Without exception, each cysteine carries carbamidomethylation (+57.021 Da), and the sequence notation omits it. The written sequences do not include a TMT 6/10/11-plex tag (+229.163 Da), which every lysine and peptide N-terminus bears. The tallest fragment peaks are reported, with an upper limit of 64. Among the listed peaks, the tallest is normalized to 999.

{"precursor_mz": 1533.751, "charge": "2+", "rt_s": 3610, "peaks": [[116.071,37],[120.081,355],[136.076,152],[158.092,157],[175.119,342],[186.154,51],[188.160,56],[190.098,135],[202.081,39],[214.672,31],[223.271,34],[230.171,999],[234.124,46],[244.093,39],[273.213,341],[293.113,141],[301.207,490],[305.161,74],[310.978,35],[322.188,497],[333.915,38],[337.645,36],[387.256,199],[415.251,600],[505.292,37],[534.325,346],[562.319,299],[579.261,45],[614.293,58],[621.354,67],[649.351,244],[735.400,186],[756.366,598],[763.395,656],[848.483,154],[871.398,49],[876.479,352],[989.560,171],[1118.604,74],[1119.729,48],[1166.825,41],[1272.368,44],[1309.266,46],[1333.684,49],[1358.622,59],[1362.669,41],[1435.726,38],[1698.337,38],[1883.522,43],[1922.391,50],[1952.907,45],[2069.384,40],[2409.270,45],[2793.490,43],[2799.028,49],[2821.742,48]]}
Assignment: ANFSNILENEFTVSGLTEDAAYEFR
Match confidence: 99%
Not ruled out: none close
Monoisotopic mass: 3065.4821 Da | Explained intensity: 86% | Backbone bonds with an ion: 14 of 24 | Taxon: Mus musculus | Neutral mass: 3065.487 Da
Annotated peaks:
  175.119 y1 +R
  322.188 y2 +F
  614.293 y4 +YE
  756.366 y6 +AA
  871.398 y7 +D
  1358.622 y12
  301.207 b1 +A
  415.251 b2 +N
  562.319 b3 +F
  649.351 b4 +S
  763.395 b5 +N
  876.479 b6 +I
  989.560 b7 +L
  1118.604 b8 +E
  158.092 y1-NH3
  305.161 y2-NH3
  273.213 a1
  387.256 a2
  534.325 a3
  621.354 a4
  735.400 a5
  848.483 a6
  202.081 internal SN
  244.093 internal EN
  293.113 internal YE
  120.081 imm F
  136.076 imm Y
  230.171 tag ion

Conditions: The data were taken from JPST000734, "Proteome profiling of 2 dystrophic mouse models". Sample source (organism): Mus musculus. Recorded for this sample: strain: C57BL/6 background; material: tibialis anterior muscle; health: mixed: healthy and Duchenne muscular dystrophy models; time: 80 weeks of age; multiplexed genotypes: wild type, mdx, mdx52 (3 mice each); fraction: IEF fraction 10. The protease here was trypsin. Instrument used: Q Exactive. Fragmentation used: HCD.